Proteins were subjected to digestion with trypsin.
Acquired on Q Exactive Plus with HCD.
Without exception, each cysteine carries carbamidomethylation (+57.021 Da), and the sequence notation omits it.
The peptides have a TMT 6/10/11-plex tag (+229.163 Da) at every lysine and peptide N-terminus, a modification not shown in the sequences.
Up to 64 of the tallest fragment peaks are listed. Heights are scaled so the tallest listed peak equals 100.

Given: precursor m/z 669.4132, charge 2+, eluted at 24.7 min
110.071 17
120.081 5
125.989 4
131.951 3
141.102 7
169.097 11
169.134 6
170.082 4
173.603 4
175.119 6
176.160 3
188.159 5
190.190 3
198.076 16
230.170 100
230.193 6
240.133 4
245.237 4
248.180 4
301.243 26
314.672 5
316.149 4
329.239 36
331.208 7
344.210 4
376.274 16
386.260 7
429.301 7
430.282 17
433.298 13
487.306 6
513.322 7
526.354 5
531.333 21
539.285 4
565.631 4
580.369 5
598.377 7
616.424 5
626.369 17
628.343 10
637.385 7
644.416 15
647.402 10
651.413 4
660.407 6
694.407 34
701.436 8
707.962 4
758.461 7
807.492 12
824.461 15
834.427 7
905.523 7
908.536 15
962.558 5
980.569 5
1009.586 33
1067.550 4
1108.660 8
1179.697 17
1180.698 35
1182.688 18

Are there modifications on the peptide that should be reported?
The answer is no.

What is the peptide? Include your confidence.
{"VTTLGGFGK": "99%"}

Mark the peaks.
230.170 is intact tag | 329.239 is b1 | 694.407 is y5 | 1009.586 is y8 | 301.243 is a1 | 531.333 is b3 | 430.282 is b2 | 376.274 is y1 | 644.416 is b4 | 908.536 is y7 | 433.298 is y2 | 807.492 is y6 | 701.436 is b5 | 905.523 is b7 | 513.322 is b3-H2O | 758.461 is b6 | 637.385 is y4 | 660.407 is precursor-H2O++ | 962.558 is b8 | 580.369 is y3 | 120.081 is immonium F | 616.424 is a4

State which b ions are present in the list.
b1, b2, b3, b4, b5, b6, b7 and b8.

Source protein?
AT-rich interaction domain 2 (ARID2, A0A8V0YTV6), residues 54 to 62.